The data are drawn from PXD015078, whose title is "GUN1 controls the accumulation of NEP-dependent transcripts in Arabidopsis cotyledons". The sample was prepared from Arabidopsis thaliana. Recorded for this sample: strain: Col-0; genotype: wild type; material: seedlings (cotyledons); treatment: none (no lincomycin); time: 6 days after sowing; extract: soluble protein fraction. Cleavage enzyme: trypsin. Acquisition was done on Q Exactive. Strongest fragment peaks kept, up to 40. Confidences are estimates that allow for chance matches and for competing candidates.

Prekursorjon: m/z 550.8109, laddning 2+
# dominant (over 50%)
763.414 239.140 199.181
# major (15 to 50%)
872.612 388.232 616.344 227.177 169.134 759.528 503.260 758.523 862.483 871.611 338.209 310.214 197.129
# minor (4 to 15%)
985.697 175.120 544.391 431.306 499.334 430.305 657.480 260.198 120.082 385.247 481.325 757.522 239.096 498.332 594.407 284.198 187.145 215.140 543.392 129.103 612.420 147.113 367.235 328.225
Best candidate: (fo)-IPVFLDGGVR - probable
Modified residues: formylation on the N-terminus; Monoisotopic mass: 1099.6026 Da; Share of listed intensity explained: 52%; Bonds covered: 6 of 9; Observed mass: 1099.607 Da
Assigned peaks:
  763.414 y7
  239.140 b2
  388.232 y4
  616.344 y6
  169.134 internal PV-28
  503.260 y5
  862.483 y8
  338.209 b3
  310.214 a3
  197.129 internal PV
  175.120 y1
  120.082 imm(F)